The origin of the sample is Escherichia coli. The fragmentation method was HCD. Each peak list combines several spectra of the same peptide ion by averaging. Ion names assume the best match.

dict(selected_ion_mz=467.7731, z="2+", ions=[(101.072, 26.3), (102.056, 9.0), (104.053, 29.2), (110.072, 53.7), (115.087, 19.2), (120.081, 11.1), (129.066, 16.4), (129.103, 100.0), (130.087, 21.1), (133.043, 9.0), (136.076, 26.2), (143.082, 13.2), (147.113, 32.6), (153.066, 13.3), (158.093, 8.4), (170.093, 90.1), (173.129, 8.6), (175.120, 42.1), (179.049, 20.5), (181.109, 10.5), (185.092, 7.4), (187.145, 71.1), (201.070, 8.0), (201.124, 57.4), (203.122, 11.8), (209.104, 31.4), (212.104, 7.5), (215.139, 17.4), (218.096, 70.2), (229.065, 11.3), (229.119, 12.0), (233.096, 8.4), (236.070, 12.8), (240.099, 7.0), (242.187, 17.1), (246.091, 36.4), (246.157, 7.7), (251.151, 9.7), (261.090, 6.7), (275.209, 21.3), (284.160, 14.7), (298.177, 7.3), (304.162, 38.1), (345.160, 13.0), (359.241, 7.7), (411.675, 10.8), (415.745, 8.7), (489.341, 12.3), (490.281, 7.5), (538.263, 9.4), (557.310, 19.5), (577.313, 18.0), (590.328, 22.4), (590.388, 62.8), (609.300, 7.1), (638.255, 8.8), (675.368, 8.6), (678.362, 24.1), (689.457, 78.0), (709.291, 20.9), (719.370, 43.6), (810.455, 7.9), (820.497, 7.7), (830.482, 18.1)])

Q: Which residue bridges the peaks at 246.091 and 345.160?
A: Spacing 99.069 -> valine (V), residue mass 99.068.

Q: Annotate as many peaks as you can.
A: 147.113 y1 +K | 275.209 y2 +K | 489.341 y4 +TL | 590.388 y5 +T | 689.457 y6 +V | 820.497 y7 +M | 246.091 b2 +NM | 345.160 b3 +V | 129.103 y1-H2O | 130.087 y1-NH3 | 229.065 b2-NH3 | 218.096 a2 | 104.053 imm(M)

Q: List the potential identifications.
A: NMVTTLKK 99%

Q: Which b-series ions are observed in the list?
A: b2 and b3.

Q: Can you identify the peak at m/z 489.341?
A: The peak at m/z 489.341 is y4: the last 4 residues (TLKK), charge 1+.

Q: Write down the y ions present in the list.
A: y1, y2, y4, y5, y6 and y7.